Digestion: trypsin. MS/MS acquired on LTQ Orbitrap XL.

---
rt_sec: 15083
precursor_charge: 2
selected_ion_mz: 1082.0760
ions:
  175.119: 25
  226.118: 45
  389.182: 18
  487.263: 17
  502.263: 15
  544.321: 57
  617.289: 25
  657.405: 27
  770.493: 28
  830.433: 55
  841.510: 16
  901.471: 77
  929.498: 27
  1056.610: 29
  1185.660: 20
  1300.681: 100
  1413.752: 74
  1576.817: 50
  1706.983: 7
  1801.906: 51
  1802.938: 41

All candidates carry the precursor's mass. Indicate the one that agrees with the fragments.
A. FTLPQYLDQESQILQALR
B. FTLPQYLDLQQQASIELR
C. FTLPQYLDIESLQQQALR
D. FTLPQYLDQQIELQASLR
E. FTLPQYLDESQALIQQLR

E.

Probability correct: 99%
Fragment assignments: 175.12: y1, 544.32: y4, 657.41: y5, 770.49: y6, 841.51: y7, 1056.61: y9, 1185.66: y10, 1300.68: y11, 1413.75: y12, 1576.82: y13, 901.47: y15++, 226.12: PQ internal, 389.18: PQY internal, 502.26: LPQY internal, 617.29: PQYLD internal